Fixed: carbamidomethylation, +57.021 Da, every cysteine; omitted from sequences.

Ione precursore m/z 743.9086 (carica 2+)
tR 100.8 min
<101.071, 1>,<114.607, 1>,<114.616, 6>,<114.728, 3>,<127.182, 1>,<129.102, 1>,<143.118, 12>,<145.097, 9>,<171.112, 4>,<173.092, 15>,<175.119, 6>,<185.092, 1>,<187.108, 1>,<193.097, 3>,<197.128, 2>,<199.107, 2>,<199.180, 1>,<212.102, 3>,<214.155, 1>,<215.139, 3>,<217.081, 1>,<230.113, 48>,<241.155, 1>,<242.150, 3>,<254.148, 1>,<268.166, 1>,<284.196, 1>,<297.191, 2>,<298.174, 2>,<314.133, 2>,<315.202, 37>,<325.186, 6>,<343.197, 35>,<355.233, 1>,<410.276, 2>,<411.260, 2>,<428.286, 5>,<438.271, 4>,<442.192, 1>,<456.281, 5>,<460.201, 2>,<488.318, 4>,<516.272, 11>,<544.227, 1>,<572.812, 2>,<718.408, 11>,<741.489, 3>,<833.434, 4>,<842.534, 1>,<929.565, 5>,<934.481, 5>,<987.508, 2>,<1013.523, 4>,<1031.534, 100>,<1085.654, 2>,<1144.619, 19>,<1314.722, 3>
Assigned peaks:
ion	m/z
int(GI-28)	143.118
a2	145.097
int(GI)	171.112
b2	173.092
y1	175.119
int(PT)	199.107
b3-18	212.102
int(TD)	217.081
b3	230.113
int(AGI)	242.150
int(GII)	284.196
int(PTD)	314.133
a4	315.202
b4-18	325.186
b4	343.197
int(AGII)	355.233
a5	428.286
b5-18	438.271
b5	456.281
y4	488.318
y9^2	516.272
int(PTDTE)	544.227
y10^2	572.812
y6	718.408
y7	833.434
y8	934.481
y9-18	1013.523
y9	1031.534
y10	1144.619
y12	1314.722
Best candidate: TAGIIPTDTESLLR (0.99)
Modified residues: none
Elemental formula: C64H111N17O23
Monoisotopic mass: 1485.8039 Da
Explained intensity: 87%
From protein: Uncharacterized protein (D9Q98_008180, A0A9D4YSZ8)
Location: 673-686
Order not shown by the fragments: T1-A2, T9-E10, S11-L13

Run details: Source species: Chlorella vulgaris. Experimental condition: material: whole cells; treatment: spark discharge; extract: pellet; time: directly processed. Proteins were digested with trypsin. MS instrument: Q Exactive | fragmentation: HCD.